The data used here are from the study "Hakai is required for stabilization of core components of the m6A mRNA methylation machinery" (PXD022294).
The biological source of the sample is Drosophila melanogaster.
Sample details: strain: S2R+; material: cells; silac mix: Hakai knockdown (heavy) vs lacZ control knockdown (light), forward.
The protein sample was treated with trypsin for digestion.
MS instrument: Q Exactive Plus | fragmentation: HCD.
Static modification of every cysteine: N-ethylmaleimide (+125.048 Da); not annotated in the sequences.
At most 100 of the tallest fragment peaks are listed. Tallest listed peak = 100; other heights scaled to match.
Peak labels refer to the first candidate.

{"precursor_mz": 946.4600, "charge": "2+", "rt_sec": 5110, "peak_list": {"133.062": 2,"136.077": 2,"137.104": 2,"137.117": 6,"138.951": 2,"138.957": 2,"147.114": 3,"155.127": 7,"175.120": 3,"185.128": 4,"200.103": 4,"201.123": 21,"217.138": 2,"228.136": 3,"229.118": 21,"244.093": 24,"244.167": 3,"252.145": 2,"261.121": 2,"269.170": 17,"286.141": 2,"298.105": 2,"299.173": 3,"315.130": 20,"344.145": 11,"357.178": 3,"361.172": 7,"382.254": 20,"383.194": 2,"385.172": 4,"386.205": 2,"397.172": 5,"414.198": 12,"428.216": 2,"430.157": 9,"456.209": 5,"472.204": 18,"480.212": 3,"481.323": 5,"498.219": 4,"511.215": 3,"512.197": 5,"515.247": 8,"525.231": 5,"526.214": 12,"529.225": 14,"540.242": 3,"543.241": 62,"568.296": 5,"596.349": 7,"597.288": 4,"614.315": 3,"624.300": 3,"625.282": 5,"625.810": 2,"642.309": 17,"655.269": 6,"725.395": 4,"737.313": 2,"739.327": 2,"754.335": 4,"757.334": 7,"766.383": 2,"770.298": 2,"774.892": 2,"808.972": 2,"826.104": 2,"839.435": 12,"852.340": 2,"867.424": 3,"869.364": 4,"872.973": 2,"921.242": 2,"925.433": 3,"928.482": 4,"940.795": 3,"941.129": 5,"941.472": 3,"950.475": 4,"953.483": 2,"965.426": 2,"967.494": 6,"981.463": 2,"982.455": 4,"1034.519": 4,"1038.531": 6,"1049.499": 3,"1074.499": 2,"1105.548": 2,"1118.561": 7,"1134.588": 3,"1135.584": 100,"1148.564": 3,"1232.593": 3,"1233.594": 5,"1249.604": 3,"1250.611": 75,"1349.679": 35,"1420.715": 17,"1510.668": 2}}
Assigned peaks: 1135.584 [y10]; 1250.611 [y11]; 543.241 [b5]; 1349.679 [y12]; 244.093 [int. DQ]; 229.118 [b2]; 201.123 [a2]; 315.130 [int. DQA]; 382.254 [y3]; 472.204 [b4]; 1420.715 [y13]; 642.309 [b6]; 269.170 [y2]; 839.435 [y7]; 526.214 [b5-NH3]; 414.198 [int. DQAV]; 344.145 [b3]; 515.247 [a5]; 757.334 [b7]; 1118.561 [y10-NH3]; 155.127 [y1]; 596.349 [y5]; 1038.531 [y9]; 967.494 [y8]; 137.117 [y1-H2O]; 655.269 [int. PAQNED]; 481.323 [y4]; 625.282 [b6-NH3]; 1233.594 [y11-NH3]; 525.231 [b5-H2O]; 568.296 [y10++]; 950.475 [y8-NH3]; 200.103 [int. QA]; 725.395 [y6]; 540.242 [int. PAQNE]; 1232.593 [y11-H2O]; 925.433 [b9]; 614.315 [a6]; 299.173 [int. QAV]; 357.178 [int. IDQ]; 228.136 [int. LN]; 624.300 [b6-H2O]; 428.216 [int. IDQA]; 286.141 [int. AVD]; 739.327 [b7-H2O]; 252.145 [y2-NH3]; 625.810 [y11++]; 383.194 [int. AVDP]; 774.892 [y14++]; 766.383 [y14-NH3++]; 1510.668 [b14]
Proposed sequence: DIDQAVDPAQNEDVLNK[Label:13C(6)15N(2)] (99%)
Elemental formula: C72[13C]6H126N20[15N]2O32 | Theoretical neutral mass: 1890.9050 Da | Precursor error: +0.2 ppm | Protein match: Glutamate-rich WD repeat-containing protein 1 (l(2)09851, Q8SYL1) | Residues: 396-412 | Neutral mass: 1890.905 Da | Residues the ladder does not order: D1-I2